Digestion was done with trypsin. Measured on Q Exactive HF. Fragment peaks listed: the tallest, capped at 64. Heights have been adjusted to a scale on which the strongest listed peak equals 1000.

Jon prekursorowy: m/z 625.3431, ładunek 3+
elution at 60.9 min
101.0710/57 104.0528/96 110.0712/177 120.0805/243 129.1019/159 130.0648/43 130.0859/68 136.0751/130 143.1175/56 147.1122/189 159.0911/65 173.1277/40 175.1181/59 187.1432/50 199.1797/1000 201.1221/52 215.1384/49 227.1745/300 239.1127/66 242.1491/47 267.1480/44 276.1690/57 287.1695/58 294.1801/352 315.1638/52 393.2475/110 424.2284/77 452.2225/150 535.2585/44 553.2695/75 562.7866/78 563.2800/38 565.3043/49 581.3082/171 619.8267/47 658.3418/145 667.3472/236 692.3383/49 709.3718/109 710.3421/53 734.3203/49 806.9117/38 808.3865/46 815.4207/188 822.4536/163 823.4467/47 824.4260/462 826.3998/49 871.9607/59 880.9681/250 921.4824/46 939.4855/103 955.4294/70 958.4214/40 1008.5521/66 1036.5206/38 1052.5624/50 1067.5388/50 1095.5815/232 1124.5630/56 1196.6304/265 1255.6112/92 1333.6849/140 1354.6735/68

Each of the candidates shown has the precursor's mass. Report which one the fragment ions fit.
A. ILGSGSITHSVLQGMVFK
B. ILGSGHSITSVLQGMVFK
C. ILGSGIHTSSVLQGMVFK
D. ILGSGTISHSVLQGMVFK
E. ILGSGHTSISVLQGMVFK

C, which is ILGSGIHTSSVLQGMVFK.

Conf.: secure, 99%
Explained peaks: y1 147.1122; y2 294.1801; y3 393.2475; y5 581.3082; y6 709.3718; y7 822.4536; y9 1008.5521; y10 1095.5815; y11 1196.6304; y12 1333.6849; y12++ 667.3472; y16++ 824.4260; y17++ 880.9681; b2 227.1745; b11 1052.5624; y1-H2O 129.1019; y1-NH3 130.0859; y2-H2O 276.1690; y6-NH3 692.3383; y12-H2O++ 658.3418; y16-H2O++ 815.4207; y17-H2O++ 871.9607; a2 199.1797; internal HT 239.1127; internal LQ 242.1491; internal LGSG 315.1638; Imm-Q 101.0710; Imm-M 104.0528; Imm-H 110.0712; Imm-F 120.0805